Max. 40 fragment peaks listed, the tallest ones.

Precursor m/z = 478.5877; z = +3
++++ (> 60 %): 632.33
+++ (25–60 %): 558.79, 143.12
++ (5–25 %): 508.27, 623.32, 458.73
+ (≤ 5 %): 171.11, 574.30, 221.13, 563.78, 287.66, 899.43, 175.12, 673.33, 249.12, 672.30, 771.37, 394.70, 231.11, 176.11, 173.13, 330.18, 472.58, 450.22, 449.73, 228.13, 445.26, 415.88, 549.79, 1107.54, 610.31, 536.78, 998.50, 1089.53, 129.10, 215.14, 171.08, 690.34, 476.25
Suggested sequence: GIFTVQVDENRR
Confidence: 99%
Mods: none | Elemental formula: C61H100N20O20 | Intensity explained: 92% | Protein's organism: Homo sapiens | Order not shown by the fragments: G1-I2, V7-D8, N10-R11
Annotated peaks: y10^2 632.33, y9^2 558.79, a2 143.12, y8^2 508.27, y10-H2O^2 623.32, y7^2 458.73, b2 171.11, y4 574.30, FT-CO internal 221.13, y4^2 287.66, y7-NH3 899.43, y1 175.12, FT internal 249.12, y5-NH3 672.30, y6-NH3 771.37, y6^2 394.70, FT-H2O internal 231.11, precursor-H2O^3 472.58, y7-NH3^2 450.22, y7-H2O^2 449.73, VQ internal 228.13, y3 445.26, y9-H2O^2 549.79, y8-NH3 998.50, FTVQ internal 476.25

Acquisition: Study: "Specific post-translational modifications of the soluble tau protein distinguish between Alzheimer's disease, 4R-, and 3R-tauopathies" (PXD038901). The sample analysed here came from Homo sapiens. Sample conditions: material: post mortem brain cortex. The sample was digested using trypsin. The measurements used Orbitrap Fusion Lumos as the mass spectrometer and HCD for fragmentation.